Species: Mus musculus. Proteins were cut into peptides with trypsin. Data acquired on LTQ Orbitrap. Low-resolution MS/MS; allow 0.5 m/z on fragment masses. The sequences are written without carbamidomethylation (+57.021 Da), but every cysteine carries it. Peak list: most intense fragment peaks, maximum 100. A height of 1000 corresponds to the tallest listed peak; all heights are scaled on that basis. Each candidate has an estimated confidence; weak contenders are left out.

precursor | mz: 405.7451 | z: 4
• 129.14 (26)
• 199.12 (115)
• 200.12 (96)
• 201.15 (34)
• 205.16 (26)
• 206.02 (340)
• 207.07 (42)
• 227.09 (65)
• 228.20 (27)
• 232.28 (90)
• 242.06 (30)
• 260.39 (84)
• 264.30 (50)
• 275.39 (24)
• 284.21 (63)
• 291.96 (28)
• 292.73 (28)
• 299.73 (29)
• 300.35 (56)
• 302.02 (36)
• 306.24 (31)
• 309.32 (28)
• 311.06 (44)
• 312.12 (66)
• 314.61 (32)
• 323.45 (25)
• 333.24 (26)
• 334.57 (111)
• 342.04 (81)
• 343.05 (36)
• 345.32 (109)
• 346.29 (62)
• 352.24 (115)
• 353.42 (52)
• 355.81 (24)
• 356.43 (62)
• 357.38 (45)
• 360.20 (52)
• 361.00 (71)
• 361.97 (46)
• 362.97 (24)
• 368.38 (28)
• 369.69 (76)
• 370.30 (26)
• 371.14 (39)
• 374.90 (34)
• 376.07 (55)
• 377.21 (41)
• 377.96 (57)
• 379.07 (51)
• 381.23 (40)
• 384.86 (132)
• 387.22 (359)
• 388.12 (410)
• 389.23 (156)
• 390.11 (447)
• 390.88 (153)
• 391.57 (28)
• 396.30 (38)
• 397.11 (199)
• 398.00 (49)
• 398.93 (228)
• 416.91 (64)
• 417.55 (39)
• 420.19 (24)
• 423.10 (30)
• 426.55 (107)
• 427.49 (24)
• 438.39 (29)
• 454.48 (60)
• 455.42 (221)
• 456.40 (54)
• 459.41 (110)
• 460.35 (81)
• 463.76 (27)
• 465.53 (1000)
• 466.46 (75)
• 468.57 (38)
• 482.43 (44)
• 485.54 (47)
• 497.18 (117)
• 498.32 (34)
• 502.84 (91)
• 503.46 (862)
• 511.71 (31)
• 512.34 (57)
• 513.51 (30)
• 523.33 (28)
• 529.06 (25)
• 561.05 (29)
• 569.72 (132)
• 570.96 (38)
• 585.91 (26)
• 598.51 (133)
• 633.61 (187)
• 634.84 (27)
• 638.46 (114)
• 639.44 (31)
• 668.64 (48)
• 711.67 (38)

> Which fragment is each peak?
232.28 = y2, 345.32 = y3, 398.93 = y7++, 633.61 = y11++, 465.53 = y12+++, 227.09 = b2, 598.51 = b5, 638.46 = b11++, 199.12 = a2, 455.42 = y8++ or a4, 569.72 = b10++ or y10++

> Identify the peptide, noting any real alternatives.
ILKKDIIQGEHLGR (confidence 99%)

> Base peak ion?
The signal at m/z 465.53 corresponds to y12+++, namely the last 12 residues (KKDIIQGEHLGR), charge 3+.

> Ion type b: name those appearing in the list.
b2, b5 and b11.

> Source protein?
Tyrosine-protein kinase JAK1 (Jak1, P52332), residues 577 to 590.